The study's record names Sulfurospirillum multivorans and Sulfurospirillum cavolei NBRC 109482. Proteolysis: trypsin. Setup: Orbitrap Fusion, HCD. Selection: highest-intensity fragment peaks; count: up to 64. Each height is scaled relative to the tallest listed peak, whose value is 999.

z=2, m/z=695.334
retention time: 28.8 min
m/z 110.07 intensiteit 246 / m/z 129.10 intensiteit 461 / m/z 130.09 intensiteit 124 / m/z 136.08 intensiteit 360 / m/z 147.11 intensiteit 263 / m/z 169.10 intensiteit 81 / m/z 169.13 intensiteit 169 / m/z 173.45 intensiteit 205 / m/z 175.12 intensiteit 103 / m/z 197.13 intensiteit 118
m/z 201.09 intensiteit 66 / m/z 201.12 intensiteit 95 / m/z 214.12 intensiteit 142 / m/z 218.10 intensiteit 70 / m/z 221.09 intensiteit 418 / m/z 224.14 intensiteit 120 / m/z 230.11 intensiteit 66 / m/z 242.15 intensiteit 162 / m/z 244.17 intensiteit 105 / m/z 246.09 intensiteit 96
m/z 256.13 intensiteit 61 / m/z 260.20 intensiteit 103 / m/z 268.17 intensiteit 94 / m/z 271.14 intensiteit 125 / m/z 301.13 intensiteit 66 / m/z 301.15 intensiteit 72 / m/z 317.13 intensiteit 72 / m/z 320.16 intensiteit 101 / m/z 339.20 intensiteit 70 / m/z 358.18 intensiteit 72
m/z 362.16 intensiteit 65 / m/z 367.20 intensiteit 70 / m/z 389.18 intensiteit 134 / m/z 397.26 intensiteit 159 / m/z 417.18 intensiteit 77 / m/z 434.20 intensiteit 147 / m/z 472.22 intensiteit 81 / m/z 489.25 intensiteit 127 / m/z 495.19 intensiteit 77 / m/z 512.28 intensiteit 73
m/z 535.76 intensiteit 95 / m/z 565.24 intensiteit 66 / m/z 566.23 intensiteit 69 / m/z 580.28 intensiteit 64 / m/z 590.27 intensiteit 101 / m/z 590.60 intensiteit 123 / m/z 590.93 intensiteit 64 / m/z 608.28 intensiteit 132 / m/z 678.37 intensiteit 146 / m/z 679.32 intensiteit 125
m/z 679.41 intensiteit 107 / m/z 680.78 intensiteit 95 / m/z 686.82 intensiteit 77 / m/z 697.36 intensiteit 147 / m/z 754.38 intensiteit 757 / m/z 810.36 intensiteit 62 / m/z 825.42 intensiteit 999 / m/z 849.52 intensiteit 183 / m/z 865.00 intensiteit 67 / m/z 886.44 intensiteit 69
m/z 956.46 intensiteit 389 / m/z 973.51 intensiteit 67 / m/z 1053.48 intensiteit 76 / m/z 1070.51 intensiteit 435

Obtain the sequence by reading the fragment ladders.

The 2+ precursor ion, m/z 695.334, has neutral mass 1388.653 Da.

y series, read from the C-terminus, beginning at water plus a proton (19.018):
y1 147.11: +128.09 = K
y2 260.20: +113.09 = L/I
y3 397.26: +137.06 = H
y4 512.28: +115.02 = D
y6 697.36: +185.08 = perhaps A + N, or G + Q (order unknown)
y7 754.38: +57.02 = G
y8 825.42: +71.04 = A
y9 956.46: +131.04 = M
y10 1070.51: +114.05 = N
Taking the last y ion from MH+ leaves 319.15 = perhaps R + Y (order unknown)

From the N-terminus, the b series, with one proton (1.007) as its origin:
b2 221.09: +220.08 = perhaps G + Y (order unknown)
b3 320.16: +99.07 = V
b4 434.20: +114.04 = N
b5 565.24: +131.04 = M

These singly charged ions give only part of the sequence: [220.08 Da]VNMAG[185.08 Da]DHLK. Leu and Ile weigh the same, so both are written L.

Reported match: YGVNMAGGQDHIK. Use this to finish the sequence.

YG accounts for the 220.08 gap (calc. 220.085).
GQ accounts for the 185.08 gap (calc. 185.080).
Peptide mass: 1388.651 Da (calculated).

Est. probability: 0.99
Labelled peaks:
y8: 825.42
y7: 754.38
y1-H2O: 129.10
y10: 1070.51
b2: 221.09
y9: 956.46
imm Y: 136.08
y1: 147.11
imm H: 110.07
y3: 397.26
b4: 434.20
y6: 697.36
internal-VN: 214.12
internal-GVN: 271.14
y1-NH3: 130.09
y2: 260.20
b3: 320.16
internal-NM: 246.09
y10(2+): 535.76
b4-NH3: 417.18
parent-NH3(2+): 686.82
y10-NH3: 1053.48
y4: 512.28
internal-NMA: 317.13
internal-NM-CO: 218.10
b5: 565.24